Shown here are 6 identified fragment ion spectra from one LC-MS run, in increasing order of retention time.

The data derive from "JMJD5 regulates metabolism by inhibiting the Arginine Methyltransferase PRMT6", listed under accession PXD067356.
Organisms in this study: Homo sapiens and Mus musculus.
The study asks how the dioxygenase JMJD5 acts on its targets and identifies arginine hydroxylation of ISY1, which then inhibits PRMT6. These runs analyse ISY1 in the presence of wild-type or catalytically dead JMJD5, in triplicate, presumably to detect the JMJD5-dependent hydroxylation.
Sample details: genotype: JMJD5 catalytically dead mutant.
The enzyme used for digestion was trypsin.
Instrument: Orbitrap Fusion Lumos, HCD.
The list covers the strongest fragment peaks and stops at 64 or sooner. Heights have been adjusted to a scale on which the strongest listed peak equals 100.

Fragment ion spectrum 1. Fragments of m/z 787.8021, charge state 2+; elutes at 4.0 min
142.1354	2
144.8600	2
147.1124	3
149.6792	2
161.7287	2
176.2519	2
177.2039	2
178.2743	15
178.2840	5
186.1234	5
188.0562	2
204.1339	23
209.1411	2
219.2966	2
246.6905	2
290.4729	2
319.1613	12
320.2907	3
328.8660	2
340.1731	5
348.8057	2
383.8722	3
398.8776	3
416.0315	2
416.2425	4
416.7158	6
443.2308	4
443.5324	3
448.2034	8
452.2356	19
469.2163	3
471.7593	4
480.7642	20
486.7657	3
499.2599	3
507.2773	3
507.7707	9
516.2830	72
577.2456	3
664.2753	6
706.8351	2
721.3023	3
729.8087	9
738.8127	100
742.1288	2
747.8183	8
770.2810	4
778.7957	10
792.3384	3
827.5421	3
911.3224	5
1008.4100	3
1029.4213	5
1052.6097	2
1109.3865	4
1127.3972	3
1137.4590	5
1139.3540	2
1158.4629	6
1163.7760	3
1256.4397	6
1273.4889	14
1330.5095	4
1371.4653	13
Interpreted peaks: precursor-98^2 = 738.8127; y2 = 204.1339; b12-98 = 1273.4889; b12 = 1371.4653; y3 = 319.1613; precursor-18^2 = 778.7957; y4 = 448.2034; y6 = 664.2753; b11 = 1256.4397; b11-98 = 1158.4629; b8 = 911.3224; y2-18 = 186.1234; y10 = 1137.4590; b4-98 = 340.1731; b10-98 = 1029.4213; b10-18 = 1109.3865; b13-98 = 1330.5095; b10 = 1127.3972; y9 = 1008.4100; b5-98 = 469.2163; y5 = 577.2456; y7 = 792.3384; y1 = 147.1124
Sequences that fit: {"GRGS[+79.9663]ESEQSEEDGK": "95%"}
Modified residues: phosphorylation on S4 | Formula: C56H92N19O32P | Matched intensity: 50% | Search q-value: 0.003 | Protein match: AP-3 complex subunit beta-2 (AP3B2, Q13367) | Species: Homo sapiens

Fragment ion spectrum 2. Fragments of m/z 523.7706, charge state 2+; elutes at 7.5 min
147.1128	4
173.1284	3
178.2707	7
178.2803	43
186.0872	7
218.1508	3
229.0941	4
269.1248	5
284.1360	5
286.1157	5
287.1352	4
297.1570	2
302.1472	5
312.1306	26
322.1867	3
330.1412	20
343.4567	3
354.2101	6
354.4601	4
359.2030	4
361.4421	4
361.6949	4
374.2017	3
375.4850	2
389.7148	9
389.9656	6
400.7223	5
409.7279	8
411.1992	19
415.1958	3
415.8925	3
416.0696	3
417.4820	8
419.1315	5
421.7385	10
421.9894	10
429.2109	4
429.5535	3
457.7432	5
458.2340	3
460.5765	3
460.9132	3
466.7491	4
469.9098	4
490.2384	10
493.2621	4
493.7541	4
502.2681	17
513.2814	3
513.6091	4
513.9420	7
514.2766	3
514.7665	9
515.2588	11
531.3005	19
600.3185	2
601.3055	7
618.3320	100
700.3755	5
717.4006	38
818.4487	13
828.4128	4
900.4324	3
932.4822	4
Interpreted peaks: y6 = 618.3320; y7 = 717.4006; b3-18 = 312.1306; b3 = 330.1412; b4-18 = 411.1992; y5 = 531.3005; y8 = 818.4487; precursor-17^2 = 515.2588; precursor-18^2 = 514.7665; y8^2 = 409.7279; y6-17 = 601.3055; y8-18^2 = 400.7223; a3 = 302.1472; y9-18^2 = 457.7432; y7-17 = 700.3755; y9^2 = 466.7491; y1 = 147.1128; b4 = 429.2109; y7^2 = 359.2030; b2 = 229.0941; y9-17^2 = 458.2340; y5-17 = 514.2766; b9 = 900.4324; y6-18 = 600.3185
Sequences that fit: {"[+43.0058]-ANTVSGGRNK": "90%"}
Modified residues: carbamylation on the N-terminus | Formula: C40H71N17O16 | Matched intensity: 57% | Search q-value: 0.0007

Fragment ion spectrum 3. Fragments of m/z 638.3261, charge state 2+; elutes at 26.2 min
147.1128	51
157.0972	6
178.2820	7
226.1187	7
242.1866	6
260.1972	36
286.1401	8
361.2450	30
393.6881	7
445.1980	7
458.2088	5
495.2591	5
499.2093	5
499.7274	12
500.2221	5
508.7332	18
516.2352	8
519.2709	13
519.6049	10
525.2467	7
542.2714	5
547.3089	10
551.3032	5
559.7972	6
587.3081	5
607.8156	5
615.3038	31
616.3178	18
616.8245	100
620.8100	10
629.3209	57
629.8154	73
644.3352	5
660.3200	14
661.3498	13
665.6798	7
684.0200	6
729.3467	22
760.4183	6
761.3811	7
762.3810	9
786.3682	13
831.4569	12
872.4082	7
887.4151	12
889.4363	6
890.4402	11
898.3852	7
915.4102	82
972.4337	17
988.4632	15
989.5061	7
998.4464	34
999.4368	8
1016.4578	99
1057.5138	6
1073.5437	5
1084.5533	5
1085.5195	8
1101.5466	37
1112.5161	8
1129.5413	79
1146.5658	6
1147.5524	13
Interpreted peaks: b9 = 1016.4578; b8 = 915.4102; b10 = 1129.5413; precursor-17^2 = 629.8154; precursor-18^2 = 629.3209; y1 = 147.1128; a10 = 1101.5466; y2 = 260.1972; b9-18 = 998.4464; b5 = 615.3038; y3 = 361.2450; b6 = 729.3467; b9^2 = 508.7332; a9 = 988.4632; b7 = 786.3682; y6 = 661.3498; y8 = 831.4569; b9-18^2 = 499.7274; a8 = 887.4151; y5 = 547.3089; b4 = 516.2352; b9-17 = 999.4368; b10-17 = 1112.5161; b3 = 445.1980; b7^2 = 393.6881; b8-17 = 898.3852; y2-18 = 242.1866; y7 = 760.4183; y10^2 = 551.3032; a5 = 587.3081; b4-17 = 499.2093; b8^2 = 458.2088; b9-17^2 = 500.2221
Sequences that fit: {"[+43.0058]-MNRAVNGETLK": "90%"}
Modified residues: carbamylation on the N-terminus | Formula: C51H90N18O18S | Matched intensity: 70% | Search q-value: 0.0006 | Protein match: Centrosomal protein of 170 kDa (CEP170, Q5SW79) | Species: Homo sapiens

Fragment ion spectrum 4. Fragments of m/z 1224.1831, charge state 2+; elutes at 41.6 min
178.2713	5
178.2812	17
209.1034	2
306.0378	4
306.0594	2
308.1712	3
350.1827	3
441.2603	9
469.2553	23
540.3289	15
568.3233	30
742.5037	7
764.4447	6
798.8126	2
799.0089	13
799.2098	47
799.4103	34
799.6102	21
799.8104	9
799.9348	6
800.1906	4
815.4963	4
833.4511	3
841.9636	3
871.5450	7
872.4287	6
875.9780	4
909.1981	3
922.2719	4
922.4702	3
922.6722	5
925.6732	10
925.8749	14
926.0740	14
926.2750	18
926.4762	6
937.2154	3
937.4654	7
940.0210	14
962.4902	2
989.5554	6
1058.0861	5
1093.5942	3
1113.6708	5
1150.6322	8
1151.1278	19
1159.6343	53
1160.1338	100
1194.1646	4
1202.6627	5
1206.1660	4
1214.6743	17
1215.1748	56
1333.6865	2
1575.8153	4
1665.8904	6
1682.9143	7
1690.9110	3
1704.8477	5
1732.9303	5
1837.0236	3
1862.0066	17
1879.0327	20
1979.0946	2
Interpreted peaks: precursor-17^2 = 1215.1748; b5 = 568.3233; b4 = 469.2553; y16 = 1879.0327; b20^2 isotope = 1151.1278; precursor-18^2 = 1214.6743; y16-17 = 1862.0066; a5 = 540.3289; y16^2 = 940.0210; a4 = 441.2603; b20^2 = 1150.6322; y7 = 871.5450; y6 = 742.5037; y14 = 1682.9143; y14-17 = 1665.8904; b7 = 764.4447; y17^2 = 989.5554; y9 = 1113.6708; b15 = 1704.8477; y18^2 = 1058.0861; b14 = 1575.8153; y19^2 = 1093.5942; y14-17^2 = 833.4511; y14^2 = 841.9636; int AHV = 308.1712; b12 = 1333.6865
Sequences that fit: {"FIAHVPVPSQQEIEEALVRRK at M+1": "90%"}
Modified residues: none | Formula: C110H180N32O31 | Matched intensity: 40% | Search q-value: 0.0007

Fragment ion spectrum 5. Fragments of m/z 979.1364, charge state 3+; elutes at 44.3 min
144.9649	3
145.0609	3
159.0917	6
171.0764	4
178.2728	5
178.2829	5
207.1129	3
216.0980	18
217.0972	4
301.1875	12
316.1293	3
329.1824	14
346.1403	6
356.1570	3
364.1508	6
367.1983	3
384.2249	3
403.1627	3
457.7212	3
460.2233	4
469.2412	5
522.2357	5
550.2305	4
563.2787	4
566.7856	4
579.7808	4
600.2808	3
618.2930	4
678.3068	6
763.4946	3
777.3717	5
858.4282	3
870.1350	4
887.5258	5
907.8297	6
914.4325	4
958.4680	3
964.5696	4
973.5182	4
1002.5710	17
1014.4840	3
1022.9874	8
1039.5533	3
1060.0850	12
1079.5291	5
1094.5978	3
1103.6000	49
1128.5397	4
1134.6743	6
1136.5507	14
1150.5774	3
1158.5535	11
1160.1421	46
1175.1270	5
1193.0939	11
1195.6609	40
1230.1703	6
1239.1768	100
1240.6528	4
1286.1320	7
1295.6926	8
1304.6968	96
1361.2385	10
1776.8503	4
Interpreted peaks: y21^2 = 1136.5507; y11 = 1158.5535; y22^2 = 1193.0939; y19^2 = 1022.9874; y23^2 = 1286.1320; b3-18 = 346.1403; y7 = 678.3068; b3 = 364.1508; Imm-W = 159.0917; a4 = 522.2357; b18^2 = 1079.5291; y6 = 563.2787; b15 = 1776.8503; y9 = 914.4325; y11^2 = 579.7808; b2-18 = 217.0972; b4 = 550.2305; a2 = 207.1129; y18^2 = 958.4680; y9^2 = 457.7212; y19-17^2 = 1014.4840
Sequences that fit: {"FSEWLNIENSERTGLPFHVDNSASGK at M+1": "90%"}
Modified residues: none | Formula: C129H192N36O43 | Matched intensity: 18% | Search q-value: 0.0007 | Protein match: Ubiquitin carboxyl-terminal hydrolase 53 (USP53, Q70EK8) | Species: Homo sapiens

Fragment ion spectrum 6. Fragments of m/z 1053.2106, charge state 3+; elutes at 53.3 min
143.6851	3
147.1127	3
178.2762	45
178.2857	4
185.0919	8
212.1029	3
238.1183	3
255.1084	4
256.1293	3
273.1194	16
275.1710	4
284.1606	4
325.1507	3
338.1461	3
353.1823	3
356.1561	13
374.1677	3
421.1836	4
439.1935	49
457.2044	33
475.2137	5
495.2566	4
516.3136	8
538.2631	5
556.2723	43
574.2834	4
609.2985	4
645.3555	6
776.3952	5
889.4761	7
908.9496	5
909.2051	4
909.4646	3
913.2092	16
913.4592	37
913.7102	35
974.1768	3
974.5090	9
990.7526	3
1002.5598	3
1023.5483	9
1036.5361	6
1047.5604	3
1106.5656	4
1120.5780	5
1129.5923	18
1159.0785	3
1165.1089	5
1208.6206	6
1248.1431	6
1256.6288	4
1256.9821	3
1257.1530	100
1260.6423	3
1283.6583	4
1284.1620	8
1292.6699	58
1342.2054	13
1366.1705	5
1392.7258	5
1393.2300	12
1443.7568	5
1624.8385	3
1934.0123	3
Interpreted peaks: y24^2 = 1292.6699; b6-18 = 556.2723; b5-18 = 457.2044; y20^2 = 1129.5923; b3 = 273.1194; b4-18 = 356.1561; y25^2 = 1342.2054; y26^2 isotope = 1393.2300; y18^2 = 1023.5483; int PS = 185.0919; y4 = 516.3136; y24-17^2 = 1284.1620; y7 = 889.4761; y22^2 = 1208.6206; y5 = 645.3555; y6 = 776.3952; y26^2 = 1392.7258; y21^2 = 1165.1089; y20-18^2 = 1120.5780; b5 = 475.2137; b6 = 574.2834; y2 = 275.1710; y24-18^2 = 1283.6583; b3-18 = 255.1084; int PSAP = 353.1823; int APS-18 = 238.1183; int APS = 256.1293; b4 = 374.1677; y8 = 1002.5598; y1 = 147.1127
Sequences that fit: {"[+43.0058]-AGTTTVAPSAPDISANSRSLSQILMEQLQK": "85%", "none of these": "15%"}
Modified residues: carbamylation on the N-terminus | Formula: C132H225N39O48S | Matched intensity: 45% | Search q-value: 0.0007 | Protein match: Little elongation complex subunit 2 (ICE2, Q659A1) | Species: Homo sapiens